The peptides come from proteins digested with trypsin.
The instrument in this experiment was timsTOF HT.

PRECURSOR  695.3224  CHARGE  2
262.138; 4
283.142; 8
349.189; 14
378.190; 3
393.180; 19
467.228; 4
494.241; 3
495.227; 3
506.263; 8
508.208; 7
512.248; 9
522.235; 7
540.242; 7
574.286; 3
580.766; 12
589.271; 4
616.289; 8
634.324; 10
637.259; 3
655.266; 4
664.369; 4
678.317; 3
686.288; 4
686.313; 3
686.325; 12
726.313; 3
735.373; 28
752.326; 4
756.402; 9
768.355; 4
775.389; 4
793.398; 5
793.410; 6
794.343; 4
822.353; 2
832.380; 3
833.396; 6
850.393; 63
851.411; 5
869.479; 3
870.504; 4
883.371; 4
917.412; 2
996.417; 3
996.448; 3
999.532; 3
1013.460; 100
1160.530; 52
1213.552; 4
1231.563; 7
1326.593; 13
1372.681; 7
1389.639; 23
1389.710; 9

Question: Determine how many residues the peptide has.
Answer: The peptide has 12 residues.

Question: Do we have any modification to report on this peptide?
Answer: Modifications to report: none.

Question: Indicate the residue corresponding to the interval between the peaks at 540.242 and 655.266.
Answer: A gap of 115.024 fits aspartate (D), residue mass 115.027.

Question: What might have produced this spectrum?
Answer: GTAFYDTQIMDK [near certain, 99%]

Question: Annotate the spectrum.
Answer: 262.138 = y2 | 393.180 = y3 | 506.263 = y4 | 512.248 = a5 | 522.235 = b5-H2O | 540.242 = b5 | 580.766 = y9 2+ | 616.289 = y10 2+ | 634.324 = y5 | 637.259 = b6-H2O | 655.266 = b6 | 686.313 = p-H2O 2+ | 735.373 = y6 | 832.380 = y7-H2O | 850.393 = y7 | 996.448 = y8-NH3 | 1013.460 = y8 | 1160.530 = y9 | 1213.552 = y10-H2O | 1231.563 = y10 | 1389.639 = p

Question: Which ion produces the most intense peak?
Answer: The ion y8 accounts for m/z 1013.460: the last 8 residues (YDTQIMDK), charge 1+.